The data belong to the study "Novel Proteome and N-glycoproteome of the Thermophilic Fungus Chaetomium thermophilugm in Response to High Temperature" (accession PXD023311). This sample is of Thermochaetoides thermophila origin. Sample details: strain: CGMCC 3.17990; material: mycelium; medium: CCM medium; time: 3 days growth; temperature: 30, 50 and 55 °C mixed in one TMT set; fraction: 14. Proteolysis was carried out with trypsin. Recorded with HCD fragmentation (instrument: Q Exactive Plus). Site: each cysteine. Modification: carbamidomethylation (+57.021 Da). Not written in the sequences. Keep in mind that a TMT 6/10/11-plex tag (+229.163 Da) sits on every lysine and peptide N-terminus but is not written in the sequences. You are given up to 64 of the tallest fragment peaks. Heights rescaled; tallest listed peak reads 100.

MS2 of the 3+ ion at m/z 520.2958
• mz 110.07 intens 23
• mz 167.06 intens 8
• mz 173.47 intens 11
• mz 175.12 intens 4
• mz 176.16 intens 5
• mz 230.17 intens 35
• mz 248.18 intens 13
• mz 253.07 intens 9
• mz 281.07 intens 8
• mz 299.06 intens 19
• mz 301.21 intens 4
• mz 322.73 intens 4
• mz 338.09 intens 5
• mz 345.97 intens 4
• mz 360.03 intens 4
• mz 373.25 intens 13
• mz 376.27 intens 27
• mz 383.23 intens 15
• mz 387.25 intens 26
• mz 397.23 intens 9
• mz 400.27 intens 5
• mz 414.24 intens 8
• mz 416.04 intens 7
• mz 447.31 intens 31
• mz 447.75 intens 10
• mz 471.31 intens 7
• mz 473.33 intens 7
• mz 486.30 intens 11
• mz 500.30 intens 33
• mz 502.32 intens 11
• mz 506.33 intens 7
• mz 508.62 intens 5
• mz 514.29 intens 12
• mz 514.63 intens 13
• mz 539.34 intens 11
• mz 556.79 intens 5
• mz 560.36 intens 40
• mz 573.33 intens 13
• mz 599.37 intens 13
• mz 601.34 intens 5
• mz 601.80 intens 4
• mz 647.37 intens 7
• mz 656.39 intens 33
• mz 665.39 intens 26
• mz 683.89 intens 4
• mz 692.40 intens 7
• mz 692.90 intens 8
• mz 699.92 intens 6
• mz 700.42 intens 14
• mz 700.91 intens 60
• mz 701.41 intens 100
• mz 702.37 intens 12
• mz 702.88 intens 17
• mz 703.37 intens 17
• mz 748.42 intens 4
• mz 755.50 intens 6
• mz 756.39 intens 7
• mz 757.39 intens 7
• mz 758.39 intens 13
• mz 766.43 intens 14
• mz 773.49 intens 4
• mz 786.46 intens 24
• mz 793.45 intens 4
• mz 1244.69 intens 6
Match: AVAQGHTW[Dioxidation]AK
Match confidence: good, 90%
Formula: C64[13C]8H113N17[15N]2O19 | Monoisotopic mass: 1557.8669 Da | Intensity explained: 28% | Backbone bonds with an ion: 9 of 9 | Organism: Chaetomium thermophilum | Neutral mass: 1557.866 Da | Residues the ladder does not order: none
Labelled peaks:
- tag ion, 230.17
- b5, 656.39
- y2, 447.31
- y1, 376.27
- immonium H, 110.07
- y4, 766.43
- precursor-18^3 13C, 514.63
- b4, 599.37
- precursor-18^3, 514.29
- b7^2, 447.75
- b6^2, 397.23
- y3-18, 647.37
- b3, 471.31
- b2, 400.27
- b8^2, 556.79
- y4-18, 748.42
- b6, 793.45
- b1, 301.21